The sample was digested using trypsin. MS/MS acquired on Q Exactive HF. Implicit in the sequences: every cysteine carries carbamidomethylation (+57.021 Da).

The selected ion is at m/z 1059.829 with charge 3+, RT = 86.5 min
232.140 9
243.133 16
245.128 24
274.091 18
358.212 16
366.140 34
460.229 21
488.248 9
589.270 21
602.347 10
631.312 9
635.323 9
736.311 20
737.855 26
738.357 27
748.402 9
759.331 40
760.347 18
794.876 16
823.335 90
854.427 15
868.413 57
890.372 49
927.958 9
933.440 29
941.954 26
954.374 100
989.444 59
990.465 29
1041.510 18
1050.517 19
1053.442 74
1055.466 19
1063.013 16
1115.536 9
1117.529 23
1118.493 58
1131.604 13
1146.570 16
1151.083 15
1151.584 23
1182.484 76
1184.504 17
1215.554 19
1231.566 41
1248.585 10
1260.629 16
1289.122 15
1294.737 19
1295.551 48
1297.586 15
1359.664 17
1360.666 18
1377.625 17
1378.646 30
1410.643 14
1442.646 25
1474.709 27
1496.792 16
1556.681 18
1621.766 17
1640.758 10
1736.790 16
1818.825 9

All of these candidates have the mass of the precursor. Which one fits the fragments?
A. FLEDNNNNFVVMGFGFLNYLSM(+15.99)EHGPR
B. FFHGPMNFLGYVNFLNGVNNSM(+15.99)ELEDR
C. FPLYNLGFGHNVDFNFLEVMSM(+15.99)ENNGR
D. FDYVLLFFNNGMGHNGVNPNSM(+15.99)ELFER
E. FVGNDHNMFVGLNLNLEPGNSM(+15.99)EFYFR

Candidate C. Matched b and y ions stand at 0 for A, 1 for B, 26 for C, 0 for D and 1 for E.

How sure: very high, 99%
Peak annotations: 232.14 -> y2; 460.23 -> y4; 589.27 -> y5; 736.31 -> y6; 823.34 -> y7; 954.37 -> y8; 1053.44 -> y9; 1182.48 -> y10; 1295.55 -> y11; 1442.65 -> y12; 1556.68 -> y13; 1215.55 -> y21^2+; 1410.64 -> y24^2+; 245.13 -> b2; 358.21 -> b3; 635.32 -> b5; 748.40 -> b6; 1146.57 -> b10; 1260.63 -> b11; 1359.66 -> b12; 1474.71 -> b13; 737.86 -> b13^2+; 1621.77 -> b14; 868.41 -> b15^2+; 941.95 -> b16^2+; 1063.01 -> b18^2+; 890.37 -> y8-CH4SO; 989.44 -> y9-CH4SO; 1118.49 -> y10-CH4SO; 1231.57 -> y11-CH4SO; 1378.65 -> y12-CH4SO; 933.44 -> b16-NH3^2+; 243.13 -> internal-LE; 488.25 -> internal-PLYN; 738.36 -> b13^2+ 13C; 1360.67 -> b12 13C